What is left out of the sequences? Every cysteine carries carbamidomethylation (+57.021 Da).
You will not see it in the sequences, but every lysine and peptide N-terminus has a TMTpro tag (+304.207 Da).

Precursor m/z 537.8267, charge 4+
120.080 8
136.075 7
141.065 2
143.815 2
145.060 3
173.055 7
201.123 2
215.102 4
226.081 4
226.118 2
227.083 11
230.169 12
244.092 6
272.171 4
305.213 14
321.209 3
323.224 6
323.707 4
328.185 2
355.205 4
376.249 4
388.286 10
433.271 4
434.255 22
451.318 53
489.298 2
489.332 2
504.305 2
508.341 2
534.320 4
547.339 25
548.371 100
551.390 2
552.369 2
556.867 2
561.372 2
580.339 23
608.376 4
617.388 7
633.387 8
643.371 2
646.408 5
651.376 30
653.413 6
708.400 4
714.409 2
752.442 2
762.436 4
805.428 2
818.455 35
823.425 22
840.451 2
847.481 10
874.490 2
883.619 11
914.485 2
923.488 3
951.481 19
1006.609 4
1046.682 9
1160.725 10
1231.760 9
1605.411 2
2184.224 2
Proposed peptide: EIVDGVANYKK (prob. 0.99)
Modified residues: only the fixed ones
Elemental formula: C79[13C]21H165N17[15N]6O27
Calculated mass: 2147.2772 Da
Bond coverage: 9 of 10
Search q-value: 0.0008
Residues the ladder does not order: D4-G5
Assignments: {"136.075": "immonium Y", "305.213": "intact tag", "328.185": "int(IVD)", "434.255": "b1", "451.318": "y1", "547.339": "b2", "646.408": "b3", "818.455": "b5", "883.619": "y2", "1046.682": "y3", "1160.725": "y4", "1231.760": "y5"}

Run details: Enzymatic digestion was performed using trypsin. The measurements were made on Orbitrap Exploris 480. Processing: isotope clusters collapsed and converted to charge 1; other peaks left as measured.